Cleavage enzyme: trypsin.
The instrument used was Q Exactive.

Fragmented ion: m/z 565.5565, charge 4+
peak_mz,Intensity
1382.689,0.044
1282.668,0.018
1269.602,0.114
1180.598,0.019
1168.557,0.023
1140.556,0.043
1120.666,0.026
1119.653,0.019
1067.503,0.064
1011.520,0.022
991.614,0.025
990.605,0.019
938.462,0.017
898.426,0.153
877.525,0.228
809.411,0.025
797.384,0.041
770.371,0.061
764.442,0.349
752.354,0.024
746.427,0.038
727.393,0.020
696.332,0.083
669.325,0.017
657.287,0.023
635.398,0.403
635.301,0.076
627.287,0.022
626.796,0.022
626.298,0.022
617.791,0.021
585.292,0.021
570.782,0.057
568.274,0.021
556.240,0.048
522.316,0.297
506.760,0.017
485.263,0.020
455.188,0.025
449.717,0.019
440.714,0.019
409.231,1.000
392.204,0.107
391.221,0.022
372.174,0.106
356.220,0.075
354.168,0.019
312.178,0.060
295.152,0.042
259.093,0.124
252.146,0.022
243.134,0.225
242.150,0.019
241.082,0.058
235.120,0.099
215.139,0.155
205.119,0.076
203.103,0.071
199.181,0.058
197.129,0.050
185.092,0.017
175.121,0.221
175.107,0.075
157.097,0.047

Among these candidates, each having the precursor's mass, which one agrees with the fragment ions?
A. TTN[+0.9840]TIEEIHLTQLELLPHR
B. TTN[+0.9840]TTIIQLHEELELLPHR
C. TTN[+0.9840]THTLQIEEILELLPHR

TTN[+0.9840]THTLQIEEILELLPHR, option C.

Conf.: 95%
Assignments: a2 175.107, y1 175.121, b2-H2O 185.092, int. TL-H2O 197.129, b2 203.103, y3++ 205.119, int. TL 215.139, int. PH 235.120, int. EE-H2O 241.082, int. LQ 242.150, int. IE 243.134, int. EE 259.093, y2-NH3 295.152, y2 312.178, int. IEE-H2O 354.168, int. EIL 356.220, int. IEE 372.174, y3-H2O 391.221, y3-NH3 392.204, y3 409.231, b8-H2O++ 440.714, b8++ 449.717, int. TN[+0.9840]TH 455.188, int. IEEI 485.263, y4 522.316, b5 556.240, b10++ 570.782, b11-H2O++ 626.298, b11-NH3++ 626.796, b11++ 635.301, y5 635.398, b6 657.287, y6-H2O 746.427, b7-H2O 752.354, y6 764.442, b7 770.371, y7 877.525, b8 898.426, y8 990.605, b9 1011.520, y9 1119.653, y9 isotope 1120.666, b10 1140.556, b11 1269.602, b12 1382.689